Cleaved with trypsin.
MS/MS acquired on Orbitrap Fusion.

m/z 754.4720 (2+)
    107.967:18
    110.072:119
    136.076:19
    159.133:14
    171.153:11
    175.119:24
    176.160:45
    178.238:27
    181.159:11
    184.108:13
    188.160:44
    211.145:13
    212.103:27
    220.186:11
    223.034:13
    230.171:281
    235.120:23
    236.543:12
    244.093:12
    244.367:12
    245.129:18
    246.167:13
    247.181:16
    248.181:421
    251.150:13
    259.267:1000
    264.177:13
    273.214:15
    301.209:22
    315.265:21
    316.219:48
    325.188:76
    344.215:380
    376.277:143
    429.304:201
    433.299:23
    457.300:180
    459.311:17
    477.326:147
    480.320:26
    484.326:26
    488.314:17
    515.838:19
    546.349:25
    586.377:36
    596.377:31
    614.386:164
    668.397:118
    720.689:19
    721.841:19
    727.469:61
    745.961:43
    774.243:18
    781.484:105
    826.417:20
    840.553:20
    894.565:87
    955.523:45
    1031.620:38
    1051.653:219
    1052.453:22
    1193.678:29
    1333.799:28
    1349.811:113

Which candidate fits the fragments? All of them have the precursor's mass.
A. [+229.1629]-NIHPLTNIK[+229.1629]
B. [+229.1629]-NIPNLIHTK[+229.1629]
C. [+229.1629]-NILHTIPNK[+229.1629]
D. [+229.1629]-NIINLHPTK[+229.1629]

Selected: B, [+229.1629]-NIPNLIHTK[+229.1629].

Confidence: almost certain
Fragment matches: 376.28 = y1, 477.33 = y2, 614.39 = y3, 727.47 = y4, 840.55 = y5, 1051.65 = y7, 344.22 = b1, 457.30 = b2, 668.40 = b4, 781.48 = b5, 894.57 = b6, 1031.62 = b7, 459.31 = y2-H2O, 596.38 = y3-H2O, 316.22 = a1, 429.30 = a2, 745.96 = parent-NH3 2+, 184.11 = internal PN-CO, 211.15 = internal IP, 212.10 = internal PN, 251.15 = internal IH, 325.19 = internal IPN, 110.07 = imm H, 230.17 = tag ion